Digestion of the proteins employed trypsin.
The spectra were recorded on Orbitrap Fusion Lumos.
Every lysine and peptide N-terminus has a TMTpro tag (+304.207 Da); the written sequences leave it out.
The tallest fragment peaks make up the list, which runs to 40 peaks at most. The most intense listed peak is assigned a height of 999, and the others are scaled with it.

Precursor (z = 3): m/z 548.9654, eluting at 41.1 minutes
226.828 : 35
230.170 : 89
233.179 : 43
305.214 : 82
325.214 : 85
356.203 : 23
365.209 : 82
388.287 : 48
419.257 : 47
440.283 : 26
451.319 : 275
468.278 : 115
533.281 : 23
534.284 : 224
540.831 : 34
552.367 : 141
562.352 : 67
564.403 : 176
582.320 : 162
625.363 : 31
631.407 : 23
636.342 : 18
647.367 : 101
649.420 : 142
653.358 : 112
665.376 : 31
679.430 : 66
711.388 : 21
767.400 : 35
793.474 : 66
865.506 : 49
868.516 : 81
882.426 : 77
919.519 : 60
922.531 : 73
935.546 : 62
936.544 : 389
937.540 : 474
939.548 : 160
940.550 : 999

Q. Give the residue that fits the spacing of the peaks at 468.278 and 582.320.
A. The residue mass of asparagine (N) is 114.043, which matches the gap of 114.042.

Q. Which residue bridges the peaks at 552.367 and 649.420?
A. Gap of 97.053 observed, consistent with residue mass 97.053 for proline (P).

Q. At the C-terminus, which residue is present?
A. K (lysine).

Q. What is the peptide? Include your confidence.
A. YNANDNPTK
Confidence: near certain, 99%
Lower-ranked matches: none

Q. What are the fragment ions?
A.
- 305.214: whole tag
- 325.214: y3++
- 440.283: a1
- 451.319: y1
- 468.278: b1
- 552.367: y2
- 582.320: b2
- 625.363: a3
- 631.407: y3-H2O
- 649.420: y3
- 653.358: b3
- 767.400: b4
- 882.426: b5

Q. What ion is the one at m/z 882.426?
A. It is b5 at m/z 882.426: the first 5 residues (YNAND), charge 1+.

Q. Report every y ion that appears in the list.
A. y1, y2 and y3.

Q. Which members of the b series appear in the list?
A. b1, b2, b3, b4 and b5.

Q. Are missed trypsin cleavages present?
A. Zero.